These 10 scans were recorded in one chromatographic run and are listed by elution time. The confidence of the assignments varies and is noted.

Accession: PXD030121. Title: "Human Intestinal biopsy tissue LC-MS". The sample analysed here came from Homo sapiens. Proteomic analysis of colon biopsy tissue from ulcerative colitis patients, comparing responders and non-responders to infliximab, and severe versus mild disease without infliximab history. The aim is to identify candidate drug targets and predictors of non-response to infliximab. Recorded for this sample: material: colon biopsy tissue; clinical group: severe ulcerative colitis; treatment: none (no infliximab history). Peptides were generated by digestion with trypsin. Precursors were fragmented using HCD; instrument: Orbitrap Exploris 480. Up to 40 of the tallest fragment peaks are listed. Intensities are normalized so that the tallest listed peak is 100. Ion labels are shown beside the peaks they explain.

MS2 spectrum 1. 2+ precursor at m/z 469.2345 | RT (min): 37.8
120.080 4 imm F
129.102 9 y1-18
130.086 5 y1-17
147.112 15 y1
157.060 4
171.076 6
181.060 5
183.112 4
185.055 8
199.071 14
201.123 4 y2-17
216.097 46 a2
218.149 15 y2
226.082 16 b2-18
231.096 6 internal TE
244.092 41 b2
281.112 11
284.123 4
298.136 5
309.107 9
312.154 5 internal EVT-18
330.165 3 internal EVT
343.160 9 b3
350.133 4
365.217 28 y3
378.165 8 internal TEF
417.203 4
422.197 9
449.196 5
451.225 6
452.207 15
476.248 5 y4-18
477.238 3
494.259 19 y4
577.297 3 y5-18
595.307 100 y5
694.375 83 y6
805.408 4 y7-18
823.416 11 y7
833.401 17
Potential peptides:
#1 NEVTEFAK (99%)
Monoisotopic mass: 936.4553 Da
Explained intensity: 77%
Protein match: Albumin (ALB, P02768)
Protein positions: 68-75

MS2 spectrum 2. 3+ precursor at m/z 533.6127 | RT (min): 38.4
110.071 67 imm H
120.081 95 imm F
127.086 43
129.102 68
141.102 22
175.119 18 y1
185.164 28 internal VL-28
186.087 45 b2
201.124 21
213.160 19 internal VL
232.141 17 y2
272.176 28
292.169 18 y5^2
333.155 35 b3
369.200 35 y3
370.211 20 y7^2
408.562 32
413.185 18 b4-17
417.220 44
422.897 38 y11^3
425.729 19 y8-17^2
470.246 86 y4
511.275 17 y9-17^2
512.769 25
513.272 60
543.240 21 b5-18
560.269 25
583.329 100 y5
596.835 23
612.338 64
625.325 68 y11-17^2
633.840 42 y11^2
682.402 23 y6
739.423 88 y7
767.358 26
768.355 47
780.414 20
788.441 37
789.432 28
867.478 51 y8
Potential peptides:
#1 QGFPMK(carb)QGVLTHGR (90%)
Monoisotopic mass: 1597.8147 Da
Explained intensity: 61%
Protein match: Small ribosomal subunit protein eS6 (RPS6, P62753)
Protein positions: 59-72

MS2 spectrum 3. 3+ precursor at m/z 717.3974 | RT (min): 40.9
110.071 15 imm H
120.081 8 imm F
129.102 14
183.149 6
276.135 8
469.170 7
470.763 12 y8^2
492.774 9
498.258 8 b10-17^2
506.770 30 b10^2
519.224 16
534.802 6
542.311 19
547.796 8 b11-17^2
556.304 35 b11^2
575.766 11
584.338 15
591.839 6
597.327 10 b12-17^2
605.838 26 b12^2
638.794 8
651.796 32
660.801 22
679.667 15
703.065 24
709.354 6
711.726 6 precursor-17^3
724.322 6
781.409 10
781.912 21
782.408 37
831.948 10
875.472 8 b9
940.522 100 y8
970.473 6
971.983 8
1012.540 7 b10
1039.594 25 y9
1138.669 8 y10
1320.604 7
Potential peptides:
#1 KGGVASGFK(carb)HVVPNEVVVQR (35%)
#2 something else (65%)

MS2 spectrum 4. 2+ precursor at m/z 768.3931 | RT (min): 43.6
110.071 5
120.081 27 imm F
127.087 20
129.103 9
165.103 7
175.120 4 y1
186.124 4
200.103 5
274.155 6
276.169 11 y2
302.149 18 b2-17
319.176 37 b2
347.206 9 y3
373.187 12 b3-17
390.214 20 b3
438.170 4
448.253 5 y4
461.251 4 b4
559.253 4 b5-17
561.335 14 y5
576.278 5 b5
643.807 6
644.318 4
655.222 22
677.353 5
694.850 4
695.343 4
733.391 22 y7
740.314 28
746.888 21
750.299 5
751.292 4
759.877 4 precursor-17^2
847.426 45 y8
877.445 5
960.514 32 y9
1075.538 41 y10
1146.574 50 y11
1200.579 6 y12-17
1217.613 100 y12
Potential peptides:
#1 FK(carb)AADLNGDLTATR (85%)
#2 something else (15%)
Monoisotopic mass: 1534.7740 Da
Explained intensity: 74%
Protein match: Reticulocalbin-1 (RCN1, Q15293)
Protein positions: 175-188

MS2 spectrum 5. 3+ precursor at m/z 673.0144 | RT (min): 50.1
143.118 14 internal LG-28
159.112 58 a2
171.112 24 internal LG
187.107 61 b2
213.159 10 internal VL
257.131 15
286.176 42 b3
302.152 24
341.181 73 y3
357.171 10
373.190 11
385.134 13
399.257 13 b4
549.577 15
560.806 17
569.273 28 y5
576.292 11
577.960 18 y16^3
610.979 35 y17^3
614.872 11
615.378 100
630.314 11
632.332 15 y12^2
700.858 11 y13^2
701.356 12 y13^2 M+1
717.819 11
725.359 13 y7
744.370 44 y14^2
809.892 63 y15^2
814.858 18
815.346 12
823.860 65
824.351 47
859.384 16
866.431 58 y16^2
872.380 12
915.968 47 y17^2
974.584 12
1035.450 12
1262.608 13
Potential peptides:
#1 SVVLMSHLGRPDGVPMPD(-h2o)K (85%)
#2 something else (15%)
Monoisotopic mass: 2016.0285 Da
Explained intensity: 59%
Protein match: Phosphoglycerate kinase 1 (PGK1, P00558)
Protein positions: 57-75

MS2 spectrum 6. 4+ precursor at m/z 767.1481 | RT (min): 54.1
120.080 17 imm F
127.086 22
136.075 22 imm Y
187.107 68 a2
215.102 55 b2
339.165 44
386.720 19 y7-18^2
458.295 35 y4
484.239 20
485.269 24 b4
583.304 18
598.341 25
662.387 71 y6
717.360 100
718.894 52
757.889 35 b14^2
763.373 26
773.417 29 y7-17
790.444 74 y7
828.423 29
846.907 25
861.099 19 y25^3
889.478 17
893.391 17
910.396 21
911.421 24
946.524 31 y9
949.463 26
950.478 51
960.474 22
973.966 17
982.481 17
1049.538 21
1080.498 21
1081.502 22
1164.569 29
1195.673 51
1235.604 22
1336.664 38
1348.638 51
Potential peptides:
#1 DVVK(carb)VGAVDADKHHSLGGQYGVQGFPTIK (35%)
#2 something else (65%)

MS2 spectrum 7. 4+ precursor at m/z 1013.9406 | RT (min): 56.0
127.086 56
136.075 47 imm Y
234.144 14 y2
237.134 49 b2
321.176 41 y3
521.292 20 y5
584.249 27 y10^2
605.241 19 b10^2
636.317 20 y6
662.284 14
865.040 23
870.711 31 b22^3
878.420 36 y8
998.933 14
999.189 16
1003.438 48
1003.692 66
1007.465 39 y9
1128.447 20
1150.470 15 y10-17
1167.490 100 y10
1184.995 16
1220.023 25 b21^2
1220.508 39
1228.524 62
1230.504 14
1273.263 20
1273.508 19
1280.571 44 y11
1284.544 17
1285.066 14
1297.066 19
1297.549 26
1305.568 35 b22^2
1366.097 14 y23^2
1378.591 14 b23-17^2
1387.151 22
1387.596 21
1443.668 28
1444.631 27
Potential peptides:
#1 VHTEC(cam)C(cam)HGDLLEC(cam)ADDRADLAK(carb)YIC(cam)ENQDSISSK (40%)
#2 something else (60%)

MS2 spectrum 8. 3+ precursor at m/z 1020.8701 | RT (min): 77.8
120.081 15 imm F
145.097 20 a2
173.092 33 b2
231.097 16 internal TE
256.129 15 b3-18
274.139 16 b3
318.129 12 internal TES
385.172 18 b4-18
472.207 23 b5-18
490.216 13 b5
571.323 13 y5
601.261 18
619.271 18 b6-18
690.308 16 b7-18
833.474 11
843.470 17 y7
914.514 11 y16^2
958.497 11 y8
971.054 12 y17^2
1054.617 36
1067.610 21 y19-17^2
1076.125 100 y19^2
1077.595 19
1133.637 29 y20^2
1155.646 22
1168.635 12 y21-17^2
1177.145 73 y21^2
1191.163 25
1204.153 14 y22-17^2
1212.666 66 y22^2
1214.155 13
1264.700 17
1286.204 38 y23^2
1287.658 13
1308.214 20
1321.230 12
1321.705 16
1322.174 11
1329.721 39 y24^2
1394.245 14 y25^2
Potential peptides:
#1 TATESFASDPILYRPVAVALDTK(carb)GPEIR (40%)
#2 something else (60%)

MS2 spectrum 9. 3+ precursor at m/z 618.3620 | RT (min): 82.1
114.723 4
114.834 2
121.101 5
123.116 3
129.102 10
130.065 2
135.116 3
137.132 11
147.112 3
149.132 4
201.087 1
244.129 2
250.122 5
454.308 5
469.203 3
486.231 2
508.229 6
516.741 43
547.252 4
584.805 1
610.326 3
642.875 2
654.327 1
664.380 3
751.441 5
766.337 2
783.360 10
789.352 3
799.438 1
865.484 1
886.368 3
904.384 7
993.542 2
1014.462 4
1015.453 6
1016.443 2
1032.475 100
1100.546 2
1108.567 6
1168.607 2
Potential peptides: no confident match

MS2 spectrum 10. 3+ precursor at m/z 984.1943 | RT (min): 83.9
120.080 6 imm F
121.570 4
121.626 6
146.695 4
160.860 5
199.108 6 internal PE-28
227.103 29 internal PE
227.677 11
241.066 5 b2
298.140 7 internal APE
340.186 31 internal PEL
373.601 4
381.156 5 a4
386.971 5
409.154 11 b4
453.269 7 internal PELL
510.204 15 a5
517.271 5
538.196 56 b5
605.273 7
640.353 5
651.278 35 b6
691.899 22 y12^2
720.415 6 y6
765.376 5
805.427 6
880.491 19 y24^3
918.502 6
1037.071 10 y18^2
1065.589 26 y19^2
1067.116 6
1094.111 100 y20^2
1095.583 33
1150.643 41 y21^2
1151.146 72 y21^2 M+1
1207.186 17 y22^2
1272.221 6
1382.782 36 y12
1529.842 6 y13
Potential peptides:
#1 C(pyrocam)PAPELLGGPSVFLFPPKPKDTLMISR (40%)
#2 something else (60%)